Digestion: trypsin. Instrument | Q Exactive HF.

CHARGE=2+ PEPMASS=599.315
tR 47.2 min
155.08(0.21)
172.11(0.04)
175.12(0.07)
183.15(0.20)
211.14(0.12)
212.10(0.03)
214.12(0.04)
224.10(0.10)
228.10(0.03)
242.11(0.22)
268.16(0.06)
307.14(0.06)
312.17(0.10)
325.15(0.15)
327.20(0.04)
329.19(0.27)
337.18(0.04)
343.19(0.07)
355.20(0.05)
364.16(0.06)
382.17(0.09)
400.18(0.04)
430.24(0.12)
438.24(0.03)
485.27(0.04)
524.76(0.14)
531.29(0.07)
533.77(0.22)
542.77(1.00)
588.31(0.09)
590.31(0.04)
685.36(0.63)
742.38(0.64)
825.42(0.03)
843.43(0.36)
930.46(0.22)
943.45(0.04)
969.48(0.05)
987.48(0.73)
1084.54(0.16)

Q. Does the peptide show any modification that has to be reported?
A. Modifications to report: none.

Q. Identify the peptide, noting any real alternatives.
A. LPGSTGPGTTPGR [0.99]

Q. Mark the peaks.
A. 155.08: int. PG, 175.12: y1, 183.15: a2, 211.14: b2, 212.10: int. GPG, 224.10: int. PGS-H2O, 242.11: int. PGS, 268.16: b3, 312.17: y3-NH3, 327.20: a4, 329.19: y3, 337.18: b4-H2O, 343.19: y7^2+, 355.20: b4, 400.18: int. PGSTG, 430.24: y4, 438.24: b5-H2O, 531.29: y5, 533.77: y12-H2O^2+, 542.77: y12^2+, 588.31: y6, 590.31: prec-H2O^2+, 685.36: y7, 742.38: y8, 825.42: y9-H2O, 843.43: y9, 930.46: y10, 969.48: y11-H2O, 987.48: y11, 1084.54: y12